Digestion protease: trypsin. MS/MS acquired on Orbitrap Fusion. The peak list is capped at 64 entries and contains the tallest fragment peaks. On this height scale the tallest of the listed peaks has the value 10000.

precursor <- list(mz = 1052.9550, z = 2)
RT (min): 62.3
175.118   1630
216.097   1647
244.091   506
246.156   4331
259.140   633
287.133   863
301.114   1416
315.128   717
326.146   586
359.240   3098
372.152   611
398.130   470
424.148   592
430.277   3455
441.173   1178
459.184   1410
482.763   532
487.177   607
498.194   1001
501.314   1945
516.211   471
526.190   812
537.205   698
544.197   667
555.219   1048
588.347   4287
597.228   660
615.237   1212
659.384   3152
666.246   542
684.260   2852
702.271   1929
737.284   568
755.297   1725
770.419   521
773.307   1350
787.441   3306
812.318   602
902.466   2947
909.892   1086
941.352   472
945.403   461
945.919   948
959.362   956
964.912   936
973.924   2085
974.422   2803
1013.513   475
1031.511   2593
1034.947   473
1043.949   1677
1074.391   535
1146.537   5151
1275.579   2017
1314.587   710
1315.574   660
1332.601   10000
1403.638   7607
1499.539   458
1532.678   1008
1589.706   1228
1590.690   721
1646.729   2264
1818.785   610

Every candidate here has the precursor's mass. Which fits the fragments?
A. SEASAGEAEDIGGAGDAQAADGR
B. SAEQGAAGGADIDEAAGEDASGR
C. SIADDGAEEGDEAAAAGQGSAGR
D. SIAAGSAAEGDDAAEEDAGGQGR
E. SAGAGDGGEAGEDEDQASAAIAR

SAGAGDGGEAGEDEDQASAAIAR, choice E. Ion types: b and y; matched: 1 for A, 2 for B, 1 for C, 1 for D and 29 for E.

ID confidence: firm
Fragment assignments: 175.118: y1, 216.097: b3, 244.091: int(DQ), 246.156: y2, 259.140: a4, 287.133: b4, 301.114: int(GAGD), 315.128: int(DQA), 326.146: b5-H2O, 359.240: y3, 430.277: y4, 441.173: b6-H2O, 459.184: b6, 498.194: b7-H2O, 501.314: y5, 516.211: b7, 555.219: b8-H2O, 588.347: y6, 659.384: y7, 684.260: b9-H2O, 702.271: b9, 755.297: b10-H2O, 770.419: y8-NH3, 773.307: b10, 787.441: y8, 812.318: b11-H2O, 902.466: y9, 909.892: y19++, 941.352: b12-H2O, 945.403: y20++, 959.362: b12, 964.912: y21-H2O++, 973.924: y21++, 974.422: y21++ M+1, 1013.513: y10-H2O, 1031.511: y10, 1043.949: precursor-H2O++, 1074.391: b13, 1146.537: y11, 1275.579: y12, 1314.587: y13-H2O, 1315.574: y13-NH3, 1332.601: y13, 1403.638: y14, 1499.539: b17-H2O, 1532.678: y15, 1589.706: y16, 1646.729: y17, 1818.785: y19